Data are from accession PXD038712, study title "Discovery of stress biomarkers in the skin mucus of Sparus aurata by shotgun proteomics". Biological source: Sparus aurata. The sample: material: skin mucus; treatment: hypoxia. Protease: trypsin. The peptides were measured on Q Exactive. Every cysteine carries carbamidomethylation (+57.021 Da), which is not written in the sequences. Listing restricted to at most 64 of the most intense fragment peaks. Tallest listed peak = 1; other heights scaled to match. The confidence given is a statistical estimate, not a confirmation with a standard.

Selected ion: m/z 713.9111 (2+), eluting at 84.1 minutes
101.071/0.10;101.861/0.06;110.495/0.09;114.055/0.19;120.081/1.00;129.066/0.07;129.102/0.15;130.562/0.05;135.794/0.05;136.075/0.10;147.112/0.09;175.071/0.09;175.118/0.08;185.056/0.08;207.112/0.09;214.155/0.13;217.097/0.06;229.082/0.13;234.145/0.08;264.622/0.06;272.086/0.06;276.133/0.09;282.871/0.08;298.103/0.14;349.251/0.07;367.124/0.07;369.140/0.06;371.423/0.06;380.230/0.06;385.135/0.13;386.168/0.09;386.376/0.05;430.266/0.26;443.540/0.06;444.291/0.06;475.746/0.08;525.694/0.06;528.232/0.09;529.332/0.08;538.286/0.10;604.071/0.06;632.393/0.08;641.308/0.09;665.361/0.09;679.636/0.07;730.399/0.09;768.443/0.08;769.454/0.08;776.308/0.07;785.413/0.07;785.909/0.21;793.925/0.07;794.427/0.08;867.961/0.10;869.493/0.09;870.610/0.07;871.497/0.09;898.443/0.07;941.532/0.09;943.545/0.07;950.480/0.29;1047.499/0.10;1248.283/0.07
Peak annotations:
- 147.112: y(1)
- 234.145: y(2)
- 430.266: y(4)
- 529.332: y(5)
- 943.545: y(9)
- 129.102: y(1)-H2O
- 101.071: a(1)
- 214.155: a(2)
Shortlist:
* QILETELAVPVSK 90%
Modifications: none; Bond coverage: 5 of 12; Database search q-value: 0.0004; Protein's organism: Sparus aurata; Residues the ladder does not order: Q1-E4, T5-A8, P10-V11